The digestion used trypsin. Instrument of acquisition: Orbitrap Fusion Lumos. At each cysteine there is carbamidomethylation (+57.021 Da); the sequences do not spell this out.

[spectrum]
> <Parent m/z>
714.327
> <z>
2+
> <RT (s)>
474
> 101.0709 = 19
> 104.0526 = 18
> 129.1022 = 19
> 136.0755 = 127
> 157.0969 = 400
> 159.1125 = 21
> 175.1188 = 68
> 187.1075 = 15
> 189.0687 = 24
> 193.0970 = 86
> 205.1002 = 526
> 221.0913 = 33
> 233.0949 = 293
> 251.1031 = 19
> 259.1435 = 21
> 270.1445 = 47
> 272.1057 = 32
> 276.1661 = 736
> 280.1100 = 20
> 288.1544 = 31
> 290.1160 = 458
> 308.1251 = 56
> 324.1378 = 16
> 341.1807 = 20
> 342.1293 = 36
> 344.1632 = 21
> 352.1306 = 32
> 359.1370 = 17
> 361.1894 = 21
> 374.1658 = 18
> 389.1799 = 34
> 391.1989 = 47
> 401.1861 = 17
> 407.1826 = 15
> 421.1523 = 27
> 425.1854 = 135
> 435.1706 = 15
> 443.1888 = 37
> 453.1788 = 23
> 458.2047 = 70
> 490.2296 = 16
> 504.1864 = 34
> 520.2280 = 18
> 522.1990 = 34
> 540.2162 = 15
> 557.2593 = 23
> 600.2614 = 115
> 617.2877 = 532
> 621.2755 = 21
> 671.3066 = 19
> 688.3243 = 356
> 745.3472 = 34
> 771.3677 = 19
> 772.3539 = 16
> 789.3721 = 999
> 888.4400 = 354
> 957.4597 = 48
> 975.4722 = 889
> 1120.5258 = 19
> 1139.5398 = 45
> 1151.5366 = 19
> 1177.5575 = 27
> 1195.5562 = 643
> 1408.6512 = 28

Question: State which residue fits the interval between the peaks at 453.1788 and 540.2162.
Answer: The peaks are 87.0374 apart, matching serine (S) with residue mass 87.0320.

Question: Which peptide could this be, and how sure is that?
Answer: TMGYSVTAPEDTR
Confidence: confident
Runners-up: none found

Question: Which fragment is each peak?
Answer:
* 175.1188 = y1 +R
* 276.1661 = y2 +T
* 617.2877 = y5 +PED
* 688.3243 = y6 +A
* 789.3721 = y7 +T
* 888.4400 = y8 +V
* 975.4722 = y9 +S
* 1195.5562 = y11 +GY
* 233.0949 = b2 +TM
* 290.1160 = b3 +G
* 453.1788 = b4 +Y
* 540.2162 = b5 +S
* 374.1658 = y3-NH3
* 600.2614 = y5-NH3
* 771.3677 = y7-H2O
* 957.4597 = y9-H2O
* 1120.5258 = y10-H2O
* 272.1057 = b3-H2O
* 435.1706 = b4-H2O
* 522.1990 = b5-H2O
* 205.1002 = a2
* 425.1854 = a4
* 159.1125 = internal SV-CO
* 187.1075 = internal SV
* 189.0687 = internal MG
* 193.0970 = internal GY-CO
* 221.0913 = internal GY
* 251.1031 = internal YS
* 270.1445 = internal TAP
* 288.1544 = internal SVT
* 308.1251 = internal GYS
* 342.1293 = internal PED
* 352.1306 = internal MGY
* 104.0526 = imm M
* 136.0755 = imm Y

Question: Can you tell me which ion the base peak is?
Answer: The ion y7 gives the peak at m/z 789.3721; it corresponds to the last 7 residues (TAPEDTR), charge 1+.

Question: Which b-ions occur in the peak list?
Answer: b2, b3, b4 and b5.